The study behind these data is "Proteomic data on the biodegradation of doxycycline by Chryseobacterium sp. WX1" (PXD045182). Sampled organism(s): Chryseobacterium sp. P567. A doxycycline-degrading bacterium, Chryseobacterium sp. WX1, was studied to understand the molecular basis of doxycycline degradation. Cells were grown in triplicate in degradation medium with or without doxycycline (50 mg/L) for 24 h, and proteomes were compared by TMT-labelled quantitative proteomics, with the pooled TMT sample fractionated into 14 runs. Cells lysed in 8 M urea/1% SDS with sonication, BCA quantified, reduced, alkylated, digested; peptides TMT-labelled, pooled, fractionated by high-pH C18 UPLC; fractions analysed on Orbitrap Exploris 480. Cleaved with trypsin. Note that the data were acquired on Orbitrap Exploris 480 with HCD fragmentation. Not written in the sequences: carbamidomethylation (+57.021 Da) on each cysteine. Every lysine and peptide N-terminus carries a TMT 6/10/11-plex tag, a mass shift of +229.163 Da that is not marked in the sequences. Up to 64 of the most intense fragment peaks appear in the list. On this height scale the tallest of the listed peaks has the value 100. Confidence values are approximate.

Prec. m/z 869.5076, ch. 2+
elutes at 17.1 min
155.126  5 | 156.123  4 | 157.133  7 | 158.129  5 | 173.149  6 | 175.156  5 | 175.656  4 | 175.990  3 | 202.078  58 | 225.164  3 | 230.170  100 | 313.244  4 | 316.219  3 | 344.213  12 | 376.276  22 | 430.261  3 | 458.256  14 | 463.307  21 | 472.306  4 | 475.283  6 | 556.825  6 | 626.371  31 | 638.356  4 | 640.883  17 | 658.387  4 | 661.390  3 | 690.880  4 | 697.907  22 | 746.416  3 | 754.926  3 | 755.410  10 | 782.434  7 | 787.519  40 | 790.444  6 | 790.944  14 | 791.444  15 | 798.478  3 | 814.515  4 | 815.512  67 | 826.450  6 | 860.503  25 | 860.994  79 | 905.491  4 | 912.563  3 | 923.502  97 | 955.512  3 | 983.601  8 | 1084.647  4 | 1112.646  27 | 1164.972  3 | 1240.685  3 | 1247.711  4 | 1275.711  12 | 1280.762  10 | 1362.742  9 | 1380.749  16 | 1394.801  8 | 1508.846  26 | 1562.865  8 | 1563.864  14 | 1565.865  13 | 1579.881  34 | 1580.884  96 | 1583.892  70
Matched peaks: 376.276 y1 +K, 463.307 y2 +S, 626.371 y3 +Y, 755.410 y4 +E, 826.450 y5 +A, 923.502 y6 +P, 1280.762 y7 +K, 640.883 y7++, 1394.801 y8 +N, 697.907 y8++, 344.213 b1 +N, 458.256 b2 +N, 815.512 b3 +K, 912.563 b4 +P, 983.601 b5 +A, 1112.646 b6 +E, 556.825 b6++, 1275.711 b7 +Y, 638.356 b7++, 1362.742 b8 +S, 905.491 y6-H2O, 316.219 a1, 430.261 a2, 787.519 a3, 1084.647 a6, 1247.711 a7, 860.503 precursor-H2O++, 860.994 precursor-NH3++, 472.306 int NK, 230.170 tag ion
First choice: NNKPAEYSK 99%
Modifications: only the fixed ones
Chemical formula: C69[13C]12H131N16[15N]3O22
Monoisotopic mass: 1737.0030 Da
Precursor mass error: -1.3 ppm
Matched intensity: 59%
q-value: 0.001
Measured neutral mass: 1737.001 Da
Stretches of unproven order: none